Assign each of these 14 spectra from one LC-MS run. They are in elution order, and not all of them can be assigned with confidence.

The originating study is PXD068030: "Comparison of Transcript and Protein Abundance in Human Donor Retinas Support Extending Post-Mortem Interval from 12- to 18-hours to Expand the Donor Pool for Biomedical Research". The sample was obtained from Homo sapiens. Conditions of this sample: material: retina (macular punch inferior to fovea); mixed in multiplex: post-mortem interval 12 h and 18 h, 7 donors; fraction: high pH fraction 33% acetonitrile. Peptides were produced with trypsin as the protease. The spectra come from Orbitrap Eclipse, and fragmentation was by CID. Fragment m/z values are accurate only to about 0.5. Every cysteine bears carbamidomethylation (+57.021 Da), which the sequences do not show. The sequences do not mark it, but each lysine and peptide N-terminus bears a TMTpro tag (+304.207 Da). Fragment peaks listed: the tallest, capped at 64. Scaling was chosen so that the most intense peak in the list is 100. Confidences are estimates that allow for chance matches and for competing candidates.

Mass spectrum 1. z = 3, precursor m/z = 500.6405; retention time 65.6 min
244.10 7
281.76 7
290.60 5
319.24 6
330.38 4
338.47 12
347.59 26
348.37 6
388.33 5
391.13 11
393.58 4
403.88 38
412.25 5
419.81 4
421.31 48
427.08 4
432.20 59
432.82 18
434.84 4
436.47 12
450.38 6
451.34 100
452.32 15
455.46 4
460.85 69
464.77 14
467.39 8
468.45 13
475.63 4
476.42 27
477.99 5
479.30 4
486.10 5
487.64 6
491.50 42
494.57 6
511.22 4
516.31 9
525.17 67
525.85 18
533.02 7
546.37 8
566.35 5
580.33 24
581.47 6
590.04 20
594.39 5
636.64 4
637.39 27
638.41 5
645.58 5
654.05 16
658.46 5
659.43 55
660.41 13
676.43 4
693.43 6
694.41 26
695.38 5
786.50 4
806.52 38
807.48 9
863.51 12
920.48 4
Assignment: AGLLFGGEK, high
Formula: C57[13C]14H116N12[15N]4O18; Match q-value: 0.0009; Residues whose order the peaks leave open: A1-L3
Peak labels: 319.24 [y3++], 347.59 [y4++], 403.88 [b5++], 421.31 [y5++], 432.20 [b6++], 451.34 [y1+], 452.32 [y1+ 13C], 460.85 [b7++], 516.31 [b8-H2O++], 525.17 [b8++], 546.37 [b3+], 580.33 [y2+], 581.47 [y2+ 13C], 637.39 [y3+], 638.41 [y3+ 13C], 659.43 [b4+], 660.41 [b4+ 13C], 676.43 [y4-H2O+], 694.41 [y4+], 695.38 [y4+ 13C], 806.52 [b5+], 807.48 [b5+ 13C], 863.51 [b6+], 920.48 [b7+]

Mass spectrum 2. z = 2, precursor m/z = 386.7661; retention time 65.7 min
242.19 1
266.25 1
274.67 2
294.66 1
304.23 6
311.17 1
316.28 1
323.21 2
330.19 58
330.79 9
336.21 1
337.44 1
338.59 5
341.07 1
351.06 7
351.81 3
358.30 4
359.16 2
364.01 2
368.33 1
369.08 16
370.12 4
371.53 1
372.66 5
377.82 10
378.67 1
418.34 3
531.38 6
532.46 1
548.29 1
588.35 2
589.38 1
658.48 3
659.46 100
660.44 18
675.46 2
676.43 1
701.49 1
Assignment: no peptide assigned

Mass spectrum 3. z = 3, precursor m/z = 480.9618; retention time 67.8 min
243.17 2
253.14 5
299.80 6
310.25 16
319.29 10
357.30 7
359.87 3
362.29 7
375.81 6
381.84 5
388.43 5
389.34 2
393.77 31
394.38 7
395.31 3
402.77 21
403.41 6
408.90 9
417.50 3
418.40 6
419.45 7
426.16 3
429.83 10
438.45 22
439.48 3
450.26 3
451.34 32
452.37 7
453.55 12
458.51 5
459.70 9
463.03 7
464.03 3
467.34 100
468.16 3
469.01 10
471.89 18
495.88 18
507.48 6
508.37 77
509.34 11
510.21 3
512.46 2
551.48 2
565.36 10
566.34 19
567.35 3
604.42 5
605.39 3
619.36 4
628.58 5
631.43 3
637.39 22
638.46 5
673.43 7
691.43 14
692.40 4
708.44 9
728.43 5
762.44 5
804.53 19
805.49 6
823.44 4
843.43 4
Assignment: IWSLEGK, high
Formula: C55[13C]14H111N11[15N]4O17; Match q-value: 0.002; Residues whose order the peaks leave open: none
Peak labels: 319.29 [y3++], 375.81 [y4++], 393.77 [b4-H2O++], 402.77 [b4++], 418.40 [b1+], 451.34 [y1+], 452.37 [y1+ 13C], 467.34 [b5++], 495.88 [b6++], 508.37 [y2+], 509.34 [y2+ 13C], 512.46 [y6++], 604.42 [b2+], 619.36 [y3-H2O+], 637.39 [y3+], 638.46 [y3+ 13C], 673.43 [b3-H2O+], 691.43 [b3+], 692.40 [b3+ 13C], 804.53 [b4+], 805.49 [b4+ 13C]

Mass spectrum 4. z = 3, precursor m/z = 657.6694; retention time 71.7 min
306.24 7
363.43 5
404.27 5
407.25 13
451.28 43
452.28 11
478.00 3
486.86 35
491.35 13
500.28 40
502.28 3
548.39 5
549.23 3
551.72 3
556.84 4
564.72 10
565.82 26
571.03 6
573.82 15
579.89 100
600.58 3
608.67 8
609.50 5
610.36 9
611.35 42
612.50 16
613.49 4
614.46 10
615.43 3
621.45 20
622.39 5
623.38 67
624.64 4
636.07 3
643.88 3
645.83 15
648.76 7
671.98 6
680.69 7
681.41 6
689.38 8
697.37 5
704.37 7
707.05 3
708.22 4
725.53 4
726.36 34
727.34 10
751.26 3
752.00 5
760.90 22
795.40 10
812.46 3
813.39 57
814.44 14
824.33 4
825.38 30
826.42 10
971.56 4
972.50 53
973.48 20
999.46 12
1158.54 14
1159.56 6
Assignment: FSASQFWSDCK, high
Formula: C77[13C]14H133N17[15N]4O25S; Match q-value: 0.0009; Residues whose order the peaks leave open: F1-A3
Peak labels: 404.27 [b5-H2O++], 407.25 [y4++], 451.28 [y1+], 486.86 [b6++], 491.35 [y5-H2O++], 500.28 [y5++], 564.72 [y6-H2O++], 573.82 [y6++], 579.89 [b7++], 610.36 [b3+], 611.35 [y2+], 612.50 [y2+ 13C], 614.46 [b8-H2O++], 623.38 [b8++], 697.37 [b4+], 726.36 [y3+], 727.34 [y3+ 13C], 795.40 [y4-H2O+], 813.39 [y4+], 814.44 [y4+ 13C], 825.38 [b5+], 826.42 [b5+ 13C], 972.50 [b6+], 973.48 [b6+ 13C], 999.46 [y5+], 1158.54 [b7+], 1159.56 [b7+ 13C]

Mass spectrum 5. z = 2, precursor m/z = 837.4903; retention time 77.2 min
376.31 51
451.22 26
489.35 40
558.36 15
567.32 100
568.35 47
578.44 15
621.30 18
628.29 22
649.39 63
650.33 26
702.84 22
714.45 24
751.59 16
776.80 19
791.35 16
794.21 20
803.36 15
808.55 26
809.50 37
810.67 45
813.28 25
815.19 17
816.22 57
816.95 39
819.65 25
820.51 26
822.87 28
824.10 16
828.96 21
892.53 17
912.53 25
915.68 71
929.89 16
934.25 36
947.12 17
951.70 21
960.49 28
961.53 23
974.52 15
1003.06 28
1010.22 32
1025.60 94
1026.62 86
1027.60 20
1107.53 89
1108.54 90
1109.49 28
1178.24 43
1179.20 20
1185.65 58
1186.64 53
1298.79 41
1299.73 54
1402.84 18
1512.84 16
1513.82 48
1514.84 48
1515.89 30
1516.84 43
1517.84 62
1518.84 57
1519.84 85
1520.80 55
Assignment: ALCPTIFPVVPR, high
Formula: C72[13C]7H129N17[15N]2O18S; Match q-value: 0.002; Residues whose order the peaks leave open: P4-I6, P8-V10, P11-R12
Peak labels: 376.31 [b1+], 489.35 [b2+], 567.32 [y5+], 568.35 [y5+ 13C], 621.30 [a3+], 649.39 [b3+], 650.33 [b3+ 13C], 714.45 [y6+], 960.49 [b6+], 1025.60 [y9+], 1107.53 [b7+], 1185.65 [y10+], 1186.64 [y10+ 13C], 1298.79 [y11+], 1402.84 [b10+]

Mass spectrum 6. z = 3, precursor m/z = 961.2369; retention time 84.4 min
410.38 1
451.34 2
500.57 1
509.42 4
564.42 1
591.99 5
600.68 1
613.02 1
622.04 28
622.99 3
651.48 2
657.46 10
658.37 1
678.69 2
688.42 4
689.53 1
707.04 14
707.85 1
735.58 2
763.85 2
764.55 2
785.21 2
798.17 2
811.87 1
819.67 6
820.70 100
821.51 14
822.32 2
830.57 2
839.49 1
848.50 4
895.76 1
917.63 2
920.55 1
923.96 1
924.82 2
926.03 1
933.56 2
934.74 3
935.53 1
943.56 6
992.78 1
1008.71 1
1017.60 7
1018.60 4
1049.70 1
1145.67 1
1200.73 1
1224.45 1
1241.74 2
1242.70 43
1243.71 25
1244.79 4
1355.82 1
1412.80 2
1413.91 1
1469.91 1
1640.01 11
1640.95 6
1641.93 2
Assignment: VANVPNTSLLVNIPQPTPASLK, high
Formula: C118[13C]14H223N29[15N]4O37; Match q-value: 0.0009; Residues whose order the peaks leave open: V1-V4, P5-L10, P14-Q15, P16-T17, P18-K22
Peak labels: 509.42 [y7++], 622.04 [y9++], 657.46 [b10++], 678.69 [y10++], 688.42 [b4+], 689.53 [b4+ 13C], 707.04 [b11++], 735.58 [y11++], 763.85 [b12++], 819.67 [y5+], 820.70 [b13++], 1017.60 [y7+], 1018.60 [y7+ 13C], 1242.70 [y9+], 1243.71 [y9+ 13C], 1412.80 [b11+], 1413.91 [b11+ 13C], 1640.01 [b13+], 1640.95 [b13+ 13C]

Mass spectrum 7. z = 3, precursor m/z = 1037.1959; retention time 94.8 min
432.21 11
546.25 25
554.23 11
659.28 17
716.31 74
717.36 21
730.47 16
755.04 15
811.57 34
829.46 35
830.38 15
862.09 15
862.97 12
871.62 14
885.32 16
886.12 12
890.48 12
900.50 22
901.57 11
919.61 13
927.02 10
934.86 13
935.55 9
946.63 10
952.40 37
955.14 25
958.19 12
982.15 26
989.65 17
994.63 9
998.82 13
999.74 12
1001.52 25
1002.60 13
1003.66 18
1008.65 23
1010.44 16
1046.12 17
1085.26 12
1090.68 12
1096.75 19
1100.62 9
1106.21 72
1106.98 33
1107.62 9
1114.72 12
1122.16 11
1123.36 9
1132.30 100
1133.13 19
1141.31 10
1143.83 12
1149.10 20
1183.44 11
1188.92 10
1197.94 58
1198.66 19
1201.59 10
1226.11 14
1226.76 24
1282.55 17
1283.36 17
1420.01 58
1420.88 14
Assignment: LQALCLSGCSNLTDASLTALGLNCPR, high
Formula: C123[13C]7H222N36[15N]2O43S3; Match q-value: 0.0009; Residues whose order the peaks leave open: L1-L4, C9-T13, P25-R26
Peak labels: 432.21 [y3+], 546.25 [y4+], 659.28 [y5+], 716.31 [y6+], 717.36 [y6+ 13C], 730.47 [b4+], 811.57 [b12++ or y7-H2O+], 829.46 [y7+], 830.38 [y7+ 13C], 862.09 [b13++], 890.48 [b5+], 900.50 [y8+], 901.57 [y8+ 13C], 919.61 [b14++], 955.14 [b15++], 982.15 [y18++], 989.65 [b16-H2O++], 998.82 [b16++], 1001.52 [y9+], 1002.60 [y9+ 13C], 1003.66 [b6+], 1010.44 [y19++], 1090.68 [b7+], 1114.72 [y10+], 1132.30 [b19-H2O++], 1141.31 [b19++], 1197.94 [b20++], 1201.59 [y11+], 1226.11 [b21++], 1282.55 [y24++ or b22++], 1420.01 [b24++]

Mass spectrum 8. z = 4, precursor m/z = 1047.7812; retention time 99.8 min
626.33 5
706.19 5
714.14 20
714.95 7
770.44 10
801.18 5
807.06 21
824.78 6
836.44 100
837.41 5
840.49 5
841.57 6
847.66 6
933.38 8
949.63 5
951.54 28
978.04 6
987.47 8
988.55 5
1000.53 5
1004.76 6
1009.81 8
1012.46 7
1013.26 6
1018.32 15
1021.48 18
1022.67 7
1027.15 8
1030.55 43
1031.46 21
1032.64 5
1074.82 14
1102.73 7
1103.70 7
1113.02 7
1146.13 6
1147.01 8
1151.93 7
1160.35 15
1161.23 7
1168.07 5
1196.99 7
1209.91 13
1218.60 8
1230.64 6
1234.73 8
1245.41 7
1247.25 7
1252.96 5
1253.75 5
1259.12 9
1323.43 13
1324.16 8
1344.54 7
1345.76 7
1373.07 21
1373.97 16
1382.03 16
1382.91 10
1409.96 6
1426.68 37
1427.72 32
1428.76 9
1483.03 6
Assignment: SMSCPSTGLTEDILTHIGNVASSVPVENFTIHGGLSR, fairly high
Formula: C173[13C]7H292N48[15N]2O60S2; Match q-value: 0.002; Residues whose order the peaks leave open: S1-C4, P5-T15, G18-N19, A21-S22, S23-V24, P25-V26, E27-N28, T30-I31, H32-R37
Peak labels: 626.33 [y6+], 714.14 [y13++], 770.44 [b4+], 807.06 [y15++], 840.49 [y8+], 987.47 [y9+], 988.55 [y9+ 13C], 1018.32 [b16++], 1021.48 [y20++], 1074.82 [b17++], 1146.13 [y22++], 1160.35 [b19++], 1209.91 [b20++], 1230.64 [y11+], 1373.07 [b24-H2O++ or b24-NH3++], 1382.03 [b24++], 1426.68 [y13+], 1427.72 [y13+ 13C]

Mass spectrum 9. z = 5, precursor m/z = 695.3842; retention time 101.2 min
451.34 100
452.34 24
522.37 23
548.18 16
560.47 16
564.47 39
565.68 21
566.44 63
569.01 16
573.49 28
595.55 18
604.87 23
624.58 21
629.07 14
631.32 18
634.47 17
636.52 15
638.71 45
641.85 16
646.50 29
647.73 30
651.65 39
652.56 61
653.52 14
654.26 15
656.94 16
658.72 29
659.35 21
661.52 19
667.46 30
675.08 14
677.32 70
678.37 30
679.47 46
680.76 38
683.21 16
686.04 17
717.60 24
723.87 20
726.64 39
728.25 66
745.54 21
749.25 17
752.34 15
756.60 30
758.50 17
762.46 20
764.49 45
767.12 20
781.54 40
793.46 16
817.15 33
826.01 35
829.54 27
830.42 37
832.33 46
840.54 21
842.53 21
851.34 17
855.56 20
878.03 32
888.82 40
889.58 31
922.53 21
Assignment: LDIFEFLNHVEDGLKDHYDIK, fairly high
Formula: C142[13C]21H249N31[15N]6O45; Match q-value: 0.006; Residues whose order the peaks leave open: L1-I3, F6-N8, E11-D16
Peak labels: 451.34 [y1+], 452.34 [y1+ 13C], 564.47 [y2+], 646.50 [b3+], 679.47 [y3+], 717.60 [b9++], 726.64 [y13+++], 767.12 [b10++], 793.46 [b4+], 832.33 [b16+++], 842.53 [y4+], 878.03 [b17+++], 922.53 [b5+]

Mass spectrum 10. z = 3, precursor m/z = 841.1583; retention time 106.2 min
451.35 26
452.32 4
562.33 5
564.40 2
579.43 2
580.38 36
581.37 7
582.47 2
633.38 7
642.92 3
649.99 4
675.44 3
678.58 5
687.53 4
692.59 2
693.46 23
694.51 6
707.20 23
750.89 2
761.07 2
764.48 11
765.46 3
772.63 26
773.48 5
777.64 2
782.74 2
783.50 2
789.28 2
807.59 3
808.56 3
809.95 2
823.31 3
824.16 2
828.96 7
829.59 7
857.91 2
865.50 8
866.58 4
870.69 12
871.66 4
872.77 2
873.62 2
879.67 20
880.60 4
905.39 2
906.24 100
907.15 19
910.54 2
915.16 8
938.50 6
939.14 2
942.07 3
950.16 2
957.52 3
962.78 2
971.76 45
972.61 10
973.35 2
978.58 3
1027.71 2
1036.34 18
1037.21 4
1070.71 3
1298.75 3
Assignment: SQLPVQLDLGGMLTALEK, high
Formula: C100[13C]14H195N23[15N]4O33S; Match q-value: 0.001; Residues whose order the peaks leave open: S1-L3, P4-V5, D8-L9
Peak labels: 451.35 [y1+], 452.32 [y1+ 13C], 562.33 [y2-H2O+], 580.38 [y2+], 581.37 [y2+ 13C], 633.38 [b3+], 649.99 [b9++], 675.44 [y3-H2O+], 678.58 [b10++], 693.46 [y3+], 694.51 [y3+ 13C], 707.20 [b11++], 764.48 [y4+], 765.46 [y4+ 13C], 772.63 [b12++], 828.96 [b13++], 829.59 [b5+], 865.50 [y5+], 866.58 [y5+ 13C], 870.69 [b14-H2O++], 879.67 [b14++], 906.24 [b15-H2O++], 915.16 [b15++], 957.52 [b6+], 971.76 [b16++], 978.58 [y6+], 1036.34 [b17++], 1070.71 [b7+], 1298.75 [b9+]

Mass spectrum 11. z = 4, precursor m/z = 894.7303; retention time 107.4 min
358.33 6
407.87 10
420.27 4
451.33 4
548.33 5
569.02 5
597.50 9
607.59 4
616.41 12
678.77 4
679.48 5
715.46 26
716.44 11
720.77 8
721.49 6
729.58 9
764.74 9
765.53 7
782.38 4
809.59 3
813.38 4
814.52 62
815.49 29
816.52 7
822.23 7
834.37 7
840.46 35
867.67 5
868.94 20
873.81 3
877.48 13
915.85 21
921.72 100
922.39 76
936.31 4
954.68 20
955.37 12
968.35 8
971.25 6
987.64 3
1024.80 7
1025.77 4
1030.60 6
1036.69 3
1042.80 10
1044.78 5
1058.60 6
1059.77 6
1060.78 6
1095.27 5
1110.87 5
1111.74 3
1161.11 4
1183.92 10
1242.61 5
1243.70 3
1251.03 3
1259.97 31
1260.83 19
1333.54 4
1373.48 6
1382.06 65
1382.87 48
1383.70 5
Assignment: DPVVVPFPTMTFAEVLATYGTDKPDTR, high
Formula: C151[13C]14H257N33[15N]4O48S; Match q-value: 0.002; Residues whose order the peaks leave open: P2-V3, P6-F7, P8-M10, A13-L16, T18-Y19, T21-R27
Peak labels: 407.87 [b5++], 420.27 [b1+], 569.02 [y7++], 597.50 [y8++], 616.41 [b3+], 715.46 [b4+], 716.44 [b4+ 13C], 729.58 [y10++], 814.52 [b5+], 815.49 [b5+ 13C], 840.46 [y20+++], 921.72 [y22+++], 954.68 [y23+++], 971.25 [y15++], 1024.80 [b16++], 1044.78 [y16++], 1058.60 [b7+], 1059.77 [b7+ 13C], 1095.27 [y17++], 1259.97 [y20++], 1382.06 [y22++]

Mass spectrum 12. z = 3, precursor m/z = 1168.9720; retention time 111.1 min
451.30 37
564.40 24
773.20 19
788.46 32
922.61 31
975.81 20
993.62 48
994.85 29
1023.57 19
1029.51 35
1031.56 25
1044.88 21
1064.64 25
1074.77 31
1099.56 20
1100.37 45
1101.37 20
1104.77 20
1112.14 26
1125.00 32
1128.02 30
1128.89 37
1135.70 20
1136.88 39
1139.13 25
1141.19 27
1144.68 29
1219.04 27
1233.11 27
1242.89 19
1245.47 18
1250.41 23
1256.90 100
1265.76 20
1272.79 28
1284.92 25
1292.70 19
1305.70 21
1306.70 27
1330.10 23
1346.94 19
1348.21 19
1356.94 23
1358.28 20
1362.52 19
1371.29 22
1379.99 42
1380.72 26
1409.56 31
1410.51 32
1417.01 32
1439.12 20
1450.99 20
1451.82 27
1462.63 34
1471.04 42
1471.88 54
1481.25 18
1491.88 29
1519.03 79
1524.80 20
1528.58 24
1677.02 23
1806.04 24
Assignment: GLTIVGSVIQGSFLESYGEAQAAEQTIK, fairly high
Formula: C144[13C]14H256N34[15N]4O50; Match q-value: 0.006; Residues whose order the peaks leave open: G1-V5, G6-V8, G11-S12, F13-L14, S16-Q21, Q25-T26
Peak labels: 451.30 [y1+], 564.40 [y2+], 788.46 [b5+], 922.61 [y5+], 993.62 [y6+], 1031.56 [b8+], 1044.88 [y16++], 1064.64 [y7+], 1144.68 [b9+], 1256.90 [b22++], 1272.79 [b10+], 1356.94 [b24++], 1471.04 [b26++], 1519.03 [b27-H2O++], 1677.02 [b14+], 1806.04 [b15+]

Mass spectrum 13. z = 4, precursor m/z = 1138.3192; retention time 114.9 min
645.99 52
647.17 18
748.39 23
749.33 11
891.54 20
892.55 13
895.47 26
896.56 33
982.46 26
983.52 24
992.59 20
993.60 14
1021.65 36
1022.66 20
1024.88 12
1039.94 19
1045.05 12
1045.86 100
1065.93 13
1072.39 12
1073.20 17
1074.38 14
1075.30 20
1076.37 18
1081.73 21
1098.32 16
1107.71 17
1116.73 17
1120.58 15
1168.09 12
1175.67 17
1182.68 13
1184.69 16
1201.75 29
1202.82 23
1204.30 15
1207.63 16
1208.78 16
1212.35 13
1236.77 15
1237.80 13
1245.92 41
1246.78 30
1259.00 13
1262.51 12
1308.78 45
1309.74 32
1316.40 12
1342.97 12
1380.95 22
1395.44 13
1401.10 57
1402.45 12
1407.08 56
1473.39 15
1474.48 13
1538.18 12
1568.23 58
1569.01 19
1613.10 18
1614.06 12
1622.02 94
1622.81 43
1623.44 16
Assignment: unassigned

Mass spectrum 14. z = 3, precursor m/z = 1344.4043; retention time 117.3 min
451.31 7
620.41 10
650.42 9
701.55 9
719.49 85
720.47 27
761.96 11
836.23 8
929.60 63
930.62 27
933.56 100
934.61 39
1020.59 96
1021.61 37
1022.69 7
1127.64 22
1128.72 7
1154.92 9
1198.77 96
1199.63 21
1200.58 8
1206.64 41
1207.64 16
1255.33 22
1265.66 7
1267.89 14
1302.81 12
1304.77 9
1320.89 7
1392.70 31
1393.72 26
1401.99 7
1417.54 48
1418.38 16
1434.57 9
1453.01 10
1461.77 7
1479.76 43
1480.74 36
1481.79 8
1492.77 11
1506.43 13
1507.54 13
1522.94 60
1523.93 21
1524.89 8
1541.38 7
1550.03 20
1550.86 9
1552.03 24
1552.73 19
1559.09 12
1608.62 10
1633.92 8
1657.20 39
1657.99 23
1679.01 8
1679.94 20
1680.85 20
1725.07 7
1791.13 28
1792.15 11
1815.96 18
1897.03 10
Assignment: ITTVPLPTAPNIPIIDYEVSISGEWSPWQAK, high
Formula: C176[13C]14H294N38[15N]4O53; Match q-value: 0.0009; Residues whose order the peaks leave open: I1-T3, P7-T8, P10-I12, P13-V19, S20-I21, G23-E24, P27-W28, Q29-A30
Peak labels: 451.31 [y1+], 620.41 [b3+], 650.42 [y3+], 701.55 [b4-H2O+], 719.49 [b4+], 720.47 [b4+ 13C], 761.96 [b12++], 929.60 [b6+], 930.62 [b6+ 13C], 933.56 [y5+], 934.61 [y5+ 13C], 1020.59 [y6+], 1021.61 [y6+ 13C], 1127.64 [b8+ or b18++], 1198.77 [b9+], 1199.63 [b9+ 13C], 1206.64 [y7+], 1207.64 [y7+ 13C], 1255.33 [y19++], 1267.89 [b21-H2O++ or a10+], 1302.81 [y20-H2O++], 1392.70 [y9+], 1393.72 [y9+ 13C], 1417.54 [y22++], 1453.01 [y23++], 1461.77 [y10-H2O+], 1479.76 [y10+], 1480.74 [y10+ 13C], 1506.43 [b25++], 1522.94 [b12+], 1523.93 [b12+ 13C], 1550.03 [b26++], 1552.03 [y25++], 1608.62 [y26++], 1657.20 [y27++], 1679.94 [y12+], 1680.85 [y12+ 13C], 1791.13 [b30++]